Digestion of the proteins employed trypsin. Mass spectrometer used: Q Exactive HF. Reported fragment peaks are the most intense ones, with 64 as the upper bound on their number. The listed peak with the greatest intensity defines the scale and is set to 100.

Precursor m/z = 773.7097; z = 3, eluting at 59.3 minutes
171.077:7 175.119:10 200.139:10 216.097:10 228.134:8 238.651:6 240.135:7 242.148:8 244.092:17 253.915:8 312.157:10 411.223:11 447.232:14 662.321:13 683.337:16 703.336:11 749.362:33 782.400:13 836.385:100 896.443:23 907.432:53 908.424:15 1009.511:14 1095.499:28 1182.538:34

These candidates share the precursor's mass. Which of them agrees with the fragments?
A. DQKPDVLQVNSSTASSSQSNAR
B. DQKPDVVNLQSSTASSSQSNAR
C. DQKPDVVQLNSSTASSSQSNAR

Pick B, DQKPDVVNLQSSTASSSQSNAR. b and y ion matches: 10 for A, 13 for B and 11 for C.

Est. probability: 0.99
Marked peaks:
  836.385 y(8)
  907.432 y(9)
  1182.538 y(12)
  749.362 y(7)
  1095.499 y(11)
  896.443 b(8)
  244.092 b(2)
  683.337 b(6)
  447.232 y(4)
  1009.511 b(9)
  782.400 b(7)
  662.321 y(6)
  703.336 y(14)-H2O²⁺
  411.223 int(PDVV)
  200.139 int(NL-CO)
  175.119 y(1)
  312.157 int(PDV)
  216.097 a(2)
  242.148 int(LQ)
  228.134 int(NL)